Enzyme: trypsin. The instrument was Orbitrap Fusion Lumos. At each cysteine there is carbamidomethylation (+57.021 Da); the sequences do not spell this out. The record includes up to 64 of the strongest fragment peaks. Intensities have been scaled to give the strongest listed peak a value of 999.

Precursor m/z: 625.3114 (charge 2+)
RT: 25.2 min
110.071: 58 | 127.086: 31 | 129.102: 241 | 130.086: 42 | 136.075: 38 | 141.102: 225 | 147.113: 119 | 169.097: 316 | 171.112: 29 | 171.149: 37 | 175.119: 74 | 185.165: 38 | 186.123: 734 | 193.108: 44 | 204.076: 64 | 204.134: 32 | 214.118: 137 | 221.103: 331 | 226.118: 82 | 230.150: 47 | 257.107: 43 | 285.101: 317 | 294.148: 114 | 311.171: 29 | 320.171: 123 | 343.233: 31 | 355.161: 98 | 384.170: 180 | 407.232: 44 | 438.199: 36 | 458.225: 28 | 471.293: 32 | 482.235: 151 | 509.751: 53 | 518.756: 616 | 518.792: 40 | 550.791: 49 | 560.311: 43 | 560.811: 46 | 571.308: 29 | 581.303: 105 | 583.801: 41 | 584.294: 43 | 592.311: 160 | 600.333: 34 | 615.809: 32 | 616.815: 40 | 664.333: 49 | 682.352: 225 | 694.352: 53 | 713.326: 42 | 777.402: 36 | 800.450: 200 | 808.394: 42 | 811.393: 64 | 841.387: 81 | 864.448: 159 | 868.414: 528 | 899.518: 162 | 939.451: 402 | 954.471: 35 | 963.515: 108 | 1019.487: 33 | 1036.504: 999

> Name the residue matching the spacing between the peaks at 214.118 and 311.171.
A residue mass of 97.053, that of proline (P), matches the observed gap of 97.053.

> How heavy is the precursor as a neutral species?
The expression (m/z − 1.00728) × 2 evaluates to 1248.608 Da.

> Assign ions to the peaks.
m/z 136.075: immonium Y
m/z 141.102: int. PA-CO
m/z 169.097: int. PA
m/z 175.119: y1
m/z 186.123: a2
m/z 214.118: b2
m/z 226.118: int. PAG
m/z 294.148: b3-NH3
m/z 311.171: b3
m/z 355.161: int. PAGE
m/z 482.235: y4
m/z 509.751: y10-H2O^2+
m/z 518.756: y10^2+
m/z 581.303: y5
m/z 682.352: y6
m/z 811.393: y7
m/z 868.414: y8
m/z 939.451: y9
m/z 1019.487: y10-NH3
m/z 1036.504: y10

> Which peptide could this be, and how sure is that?
1) NVPAGETVGYSR	confident
Apparently also in the isolation window: M(ox)HVSIEQLM(ox)K (2+), giving y1 147.113, b2 285.101, b3 384.170, y3 407.232, y5 664.333, b6 713.326, b7 841.387, y7 864.448, b8 954.471, y8 963.515